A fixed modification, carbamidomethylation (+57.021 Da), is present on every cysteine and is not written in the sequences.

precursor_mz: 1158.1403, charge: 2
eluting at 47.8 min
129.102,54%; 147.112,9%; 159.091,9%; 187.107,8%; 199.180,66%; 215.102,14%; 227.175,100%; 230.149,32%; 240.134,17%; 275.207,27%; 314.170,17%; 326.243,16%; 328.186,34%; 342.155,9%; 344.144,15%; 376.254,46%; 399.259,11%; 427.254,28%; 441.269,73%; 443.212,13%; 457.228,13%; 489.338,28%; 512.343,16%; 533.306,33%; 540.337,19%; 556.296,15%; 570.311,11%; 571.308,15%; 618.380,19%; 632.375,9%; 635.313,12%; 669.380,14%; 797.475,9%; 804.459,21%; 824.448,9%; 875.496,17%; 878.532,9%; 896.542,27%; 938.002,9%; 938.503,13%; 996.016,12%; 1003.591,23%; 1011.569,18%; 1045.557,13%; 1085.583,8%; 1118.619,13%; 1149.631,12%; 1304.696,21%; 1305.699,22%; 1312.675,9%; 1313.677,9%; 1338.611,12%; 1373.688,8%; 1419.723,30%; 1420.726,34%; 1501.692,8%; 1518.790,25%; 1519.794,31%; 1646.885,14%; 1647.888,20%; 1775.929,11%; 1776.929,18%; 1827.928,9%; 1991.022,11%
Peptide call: ILVDVEKVDWDKAWEITKK
Probability correct: 0.99
Other candidates: nothing close
PTMs: none; Formula: C108H171N25O31; Intensity explained: 81%; Backbone bonds with an ion: 17 of 18; From protein: Glycogen phosphorylase, brain form (PYGB, P11216); Taxon: Homo sapiens; Neutral mass: 2314.266 Da
Peak labels:
129.102 → y1-H2O
147.112 → y1
159.091 → W immonium
187.107 → int VD-CO
199.180 → a2
215.102 → int VD
227.175 → b2
230.149 → int TK
275.207 → y2
314.170 → int VDV
326.243 → b3
328.186 → int LVD
344.144 → int DVE
376.254 → y3
427.254 → int LVDV
441.269 → b4
443.212 → int VDVE
489.338 → y4
512.343 → a5
540.337 → b5
618.380 → y5
669.380 → b6
797.475 → b7
804.459 → y6
875.496 → y7
878.532 → b8-H2O
896.542 → b8
938.002 → y15^2+
938.503 → y15^2+ M+1
1003.591 → y8
1011.569 → b9
1118.619 → y9
1304.696 → y10
1305.699 → y10 M+1
1312.675 → b11
1313.677 → b11 M+1
1419.723 → y11
1420.726 → y11 M+1
1518.790 → y12
1519.794 → y12 M+1
1646.885 → y13
1647.888 → y13 M+1
1775.929 → y14
1776.929 → y14 M+1

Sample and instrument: The sample was obtained from Homo sapiens. Protease used: trypsin. Frag. method: HCD.